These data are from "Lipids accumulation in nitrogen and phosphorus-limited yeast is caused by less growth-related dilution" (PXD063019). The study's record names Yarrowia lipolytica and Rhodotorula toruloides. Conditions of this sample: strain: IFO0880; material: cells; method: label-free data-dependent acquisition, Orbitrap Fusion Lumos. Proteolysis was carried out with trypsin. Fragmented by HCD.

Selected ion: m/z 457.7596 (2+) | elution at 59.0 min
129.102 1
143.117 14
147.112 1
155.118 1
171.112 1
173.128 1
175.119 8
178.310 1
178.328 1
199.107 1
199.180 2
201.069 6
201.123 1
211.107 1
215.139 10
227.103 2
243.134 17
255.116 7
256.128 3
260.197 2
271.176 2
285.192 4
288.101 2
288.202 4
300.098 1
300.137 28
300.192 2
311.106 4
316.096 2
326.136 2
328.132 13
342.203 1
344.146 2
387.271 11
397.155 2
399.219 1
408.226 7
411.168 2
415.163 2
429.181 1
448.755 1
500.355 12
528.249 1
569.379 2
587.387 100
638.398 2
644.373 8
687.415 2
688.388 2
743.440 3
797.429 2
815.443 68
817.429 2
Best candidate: VC(nem)SLVLR - very high, 99%
PTMs: N-ethylmaleimide on C2
Molecular formula: C40H71N11O11S
Precursor mass error: -1.0 ppm
Explained intensity: 74%
Specificity: one end was not made by the enzyme
Residues whose order the peaks leave open: none
Fragment assignments:
129.102 1 unassigned
143.117 14 unassigned
147.112 1 unassigned
155.118 1 unassigned
171.112 1 unassigned
173.128 1 int(SL-CO)
175.119 8 y1
178.310 1 unassigned
178.328 1 unassigned
199.107 1 unassigned
199.180 2 unassigned
201.069 6 unassigned
201.123 1 int(SL)
211.107 1 unassigned
215.139 10 unassigned
227.103 2 unassigned
243.134 17 unassigned
255.116 7 unassigned
256.128 3 unassigned
260.197 2 unassigned
271.176 2 y2-NH3
285.192 4 y5-H2O++
288.101 2 int(C(nem)S-CO)
288.202 4 y2
300.098 1 unassigned
300.137 28 a2
300.192 2 int(SLV)
311.106 4 unassigned
316.096 2 int(C(nem)S)
326.136 2 unassigned
328.132 13 b2
342.203 1 unassigned
344.146 2 unassigned
387.271 11 y3
397.155 2 b3-H2O
399.219 1 y6-H2O++
408.226 7 y6++
411.168 2 int(C(nem)SL-H2O)
415.163 2 b3
429.181 1 int(C(nem)SL)
448.755 1 precursor-H2O++
500.355 12 y4
528.249 1 b4
569.379 2 y5-H2O
587.387 100 y5
638.398 2 unassigned
644.373 8 unassigned
687.415 2 unassigned
688.388 2 unassigned
743.440 3 unassigned
797.429 2 y6-H2O
815.443 68 y6
817.429 2 unassigned